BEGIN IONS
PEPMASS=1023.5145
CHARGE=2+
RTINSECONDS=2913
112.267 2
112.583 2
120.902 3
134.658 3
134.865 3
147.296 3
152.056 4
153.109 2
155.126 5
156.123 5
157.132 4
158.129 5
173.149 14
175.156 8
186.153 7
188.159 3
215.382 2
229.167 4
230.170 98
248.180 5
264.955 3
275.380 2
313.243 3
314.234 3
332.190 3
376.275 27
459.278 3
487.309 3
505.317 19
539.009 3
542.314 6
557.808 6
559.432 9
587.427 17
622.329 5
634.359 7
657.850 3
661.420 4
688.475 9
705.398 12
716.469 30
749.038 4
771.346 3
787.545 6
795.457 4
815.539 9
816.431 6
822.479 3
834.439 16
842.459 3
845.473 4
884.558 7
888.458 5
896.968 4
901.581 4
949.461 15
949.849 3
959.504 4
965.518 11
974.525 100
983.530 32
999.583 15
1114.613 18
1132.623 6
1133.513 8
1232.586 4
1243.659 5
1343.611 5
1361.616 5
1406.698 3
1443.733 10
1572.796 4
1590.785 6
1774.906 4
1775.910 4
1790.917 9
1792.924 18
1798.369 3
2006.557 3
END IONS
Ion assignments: 376.275 is y1 +K(tmt) | 505.317 is y2 +E | 634.359 is y3 +E | 705.398 is y4 +A | 834.439 is y5 +E | 949.461 is y6 +D | 587.427 is b1 +(tmt)-K(tmt) | 716.469 is b2 +E | 815.539 is b3 +V | 487.309 is y2-18 | 816.431 is y5-18 | 1133.513 is y8-98 | 1232.586 is y9-98 | 1361.616 is y10-98 | 884.558 is b4-98 | 999.583 is b5-98 | 1114.613 is b6-98 | 557.808 is b6-98^2 | 1243.659 is b7-98 | 622.329 is b7-98^2 | 657.850 is b8-98^2 | 1443.733 is b9-98 | 559.432 is a1 | 688.475 is a2 | 787.545 is a3 | 974.525 is precursor-98^2 | 230.170 is intact tag
Best hit: (tmt)-K(tmt)EVS(ph)DDEAEEK(tmt) - 0.99
Modified residues: a TMT 6/10/11-plex tag on the N-terminus, a TMT 6/10/11-plex tag on K1, phosphorylation on S4 and a TMT 6/10/11-plex tag on K11
Elemental formula: C75[13C]12H144N16[15N]3O34P
Cleavages seen: 9 of 10
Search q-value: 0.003
Protein match: Heat shock protein HSP 90-alpha (HSP90AA1, P07900)
Order not fixed by the main ion series: S4-D5

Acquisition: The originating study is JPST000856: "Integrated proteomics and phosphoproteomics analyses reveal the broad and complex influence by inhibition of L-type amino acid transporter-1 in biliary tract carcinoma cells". Species sampled: Homo sapiens. Conditions of this sample: strain: HuCCT1; material: biliary tract cancer cells; extract: IMAC phosphopeptide enrichment. Proteolysis was carried out with trypsin. Instrument = Q Exactive.